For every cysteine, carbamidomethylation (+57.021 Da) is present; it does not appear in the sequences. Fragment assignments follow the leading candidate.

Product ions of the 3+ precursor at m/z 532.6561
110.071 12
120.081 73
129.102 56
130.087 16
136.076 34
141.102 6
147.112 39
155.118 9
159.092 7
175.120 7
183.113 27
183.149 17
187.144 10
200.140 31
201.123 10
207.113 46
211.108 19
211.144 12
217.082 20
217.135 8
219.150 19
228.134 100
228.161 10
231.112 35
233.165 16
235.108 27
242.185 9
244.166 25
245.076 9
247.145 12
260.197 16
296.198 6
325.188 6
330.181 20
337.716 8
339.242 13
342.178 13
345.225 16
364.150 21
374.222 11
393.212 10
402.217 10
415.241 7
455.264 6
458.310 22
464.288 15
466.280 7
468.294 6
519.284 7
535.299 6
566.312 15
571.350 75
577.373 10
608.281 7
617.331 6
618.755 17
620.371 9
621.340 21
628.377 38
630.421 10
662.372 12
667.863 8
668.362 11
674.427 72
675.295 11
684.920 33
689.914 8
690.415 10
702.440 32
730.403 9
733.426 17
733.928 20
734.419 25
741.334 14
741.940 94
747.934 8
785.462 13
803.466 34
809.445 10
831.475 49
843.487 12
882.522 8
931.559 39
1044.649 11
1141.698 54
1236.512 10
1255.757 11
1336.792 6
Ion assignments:
147.11 y1 +K
260.20 y2 +I
464.29 y4 +GF
577.37 y5 +L
674.43 y6 +P
337.72 y6(2+)
803.47 y7 +E
931.56 y8 +K
466.28 y8(2+)
1044.65 y9 +L
1141.70 y10 +P
571.35 y10(2+)
1255.76 y11 +N
628.38 y11(2+)
684.92 y12(2+) +L
741.94 y13(2+) +N
228.13 b2 +IN
455.26 b4 +LN
129.10 y1-18
130.09 y1-17
242.19 y2-18
785.46 y7-18
733.43 y13-17(2+)
211.11 b2-17
200.14 a2
183.15 int PL-28
211.14 int PL
325.19 int LNP
339.24 int PLK
342.18 int NLN
120.08 immonium F
733.93 y13-17(2+) isotope
Candidates:
1) INLNPLKEPLGFIK: 99%
Monoisotopic mass: 1594.9447 Da | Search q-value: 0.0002 | Source protein: Synaptophysin-like protein 1 (Sypl1, O09117) | Position in protein: 24-37 | Neutral mass: 1594.946 Da | Termini: one end was not made by the enzyme

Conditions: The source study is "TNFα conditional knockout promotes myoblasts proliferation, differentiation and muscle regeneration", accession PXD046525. The biological source of the sample is Mus musculus. Experimental condition: material: primary myoblasts; genotype: floxed control (Tnf flox); time: 2 days differentiation; extract: cytoplasmic protein fraction. The peptides result from digestion with trypsin. Acquisition details: instrument Orbitrap Exploris 480, fragmentation HCD.